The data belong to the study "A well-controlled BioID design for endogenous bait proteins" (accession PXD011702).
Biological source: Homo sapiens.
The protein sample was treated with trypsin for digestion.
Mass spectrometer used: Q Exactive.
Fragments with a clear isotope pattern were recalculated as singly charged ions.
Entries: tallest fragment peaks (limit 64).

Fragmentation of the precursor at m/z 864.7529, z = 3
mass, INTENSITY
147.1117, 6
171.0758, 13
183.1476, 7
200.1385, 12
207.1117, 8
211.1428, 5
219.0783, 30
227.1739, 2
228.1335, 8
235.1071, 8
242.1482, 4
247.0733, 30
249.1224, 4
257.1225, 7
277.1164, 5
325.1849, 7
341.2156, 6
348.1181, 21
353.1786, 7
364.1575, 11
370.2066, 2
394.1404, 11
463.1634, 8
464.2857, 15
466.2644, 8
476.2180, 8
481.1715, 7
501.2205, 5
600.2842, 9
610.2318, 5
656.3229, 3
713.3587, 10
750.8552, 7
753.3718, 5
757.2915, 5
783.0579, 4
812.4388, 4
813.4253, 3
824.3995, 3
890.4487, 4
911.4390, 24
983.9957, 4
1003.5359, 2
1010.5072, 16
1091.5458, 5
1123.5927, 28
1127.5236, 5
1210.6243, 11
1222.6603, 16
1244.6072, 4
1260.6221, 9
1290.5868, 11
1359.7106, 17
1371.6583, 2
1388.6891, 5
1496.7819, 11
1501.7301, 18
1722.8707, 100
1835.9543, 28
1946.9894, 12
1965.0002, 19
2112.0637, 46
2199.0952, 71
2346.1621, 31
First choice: DMFSFEIPEHHVIVSASSDGFIK [firm]
Modified residues: none
Calculated mass: 2591.2366 Da
Matched intensity: 73%
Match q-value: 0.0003
Protein: p21-activated protein kinase-interacting protein 1 (PAK1IP1, Q9NWT1)
Organism: Homo sapiens
Annotation: 147.1117 = y(1), 464.2857 = y(4), 753.3718 = y(7), 911.4390 = y(9), 1010.5072 = y(10), 1123.5927 = y(11), 1222.6603 = y(12), 1359.7106 = y(13), 1496.7819 = y(14), 1722.8707 = y(16), 1835.9543 = y(17), 1965.0002 = y(18), 2112.0637 = y(19), 2199.0952 = y(20), 2346.1621 = y(21), 247.0733 = b(2), 394.1404 = b(3), 481.1715 = b(4), 1946.9894 = y(18)-H2O, 1091.5458 = y(20)-NH3 2+, 463.1634 = b(4)-H2O, 610.2318 = b(5)-H2O, 219.0783 = a(2), 183.1476 = int(IP-CO), 207.1117 = int(FS-CO), 211.1428 = int(IP), 235.1071 = int(FS), 249.1224 = int(FE-CO), 277.1164 = int(FE), 364.1575 = int(PEH), 501.2205 = int(PEHH), 600.2842 = int(PEHHV)